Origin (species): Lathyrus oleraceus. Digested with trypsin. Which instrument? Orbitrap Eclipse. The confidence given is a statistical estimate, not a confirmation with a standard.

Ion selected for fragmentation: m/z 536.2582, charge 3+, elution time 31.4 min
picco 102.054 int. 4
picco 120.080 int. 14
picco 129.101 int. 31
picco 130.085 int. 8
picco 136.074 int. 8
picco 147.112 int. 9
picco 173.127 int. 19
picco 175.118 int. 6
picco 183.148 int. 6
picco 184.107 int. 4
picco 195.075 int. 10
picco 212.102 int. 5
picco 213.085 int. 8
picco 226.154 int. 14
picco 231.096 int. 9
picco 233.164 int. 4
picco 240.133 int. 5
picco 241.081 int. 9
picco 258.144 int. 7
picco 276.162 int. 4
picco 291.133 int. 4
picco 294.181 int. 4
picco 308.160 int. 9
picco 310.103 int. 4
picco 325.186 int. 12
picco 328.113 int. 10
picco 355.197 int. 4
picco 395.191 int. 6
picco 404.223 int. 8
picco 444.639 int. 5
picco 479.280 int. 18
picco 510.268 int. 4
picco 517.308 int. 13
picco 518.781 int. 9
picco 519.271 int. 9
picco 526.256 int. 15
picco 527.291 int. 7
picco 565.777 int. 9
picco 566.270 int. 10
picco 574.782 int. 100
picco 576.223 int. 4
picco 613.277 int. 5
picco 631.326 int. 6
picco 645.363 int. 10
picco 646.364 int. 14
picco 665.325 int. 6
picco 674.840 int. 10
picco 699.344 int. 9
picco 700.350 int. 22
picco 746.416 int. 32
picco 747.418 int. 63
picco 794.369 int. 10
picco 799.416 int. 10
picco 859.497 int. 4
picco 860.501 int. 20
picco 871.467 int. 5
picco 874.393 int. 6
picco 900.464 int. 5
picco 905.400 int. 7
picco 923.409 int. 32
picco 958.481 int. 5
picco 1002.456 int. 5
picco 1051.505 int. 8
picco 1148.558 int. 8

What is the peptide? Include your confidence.
EESLPKEEENFQK
Posterior probability: 99%

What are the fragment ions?
y1	147.11
y5	665.33
y6	794.37
y7	923.41
y8	1051.51
y8++	526.26
y9	1148.56
y9++	574.78
y10++	631.33
y11++	674.84
y1-H2O	129.10
y1-NH3	130.09
y2-NH3	258.14
y7-H2O	905.40
y9-H2O++	565.78
y9-NH3++	566.27
b2-H2O	241.08
b3-H2O	328.11
a1	102.05
a2	231.10
int(PKE)	355.20
F immonium	120.08

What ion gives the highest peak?
The peak at m/z 574.782 comes from y9++, that is, the last 9 residues (PKEEENFQK), charge 2+.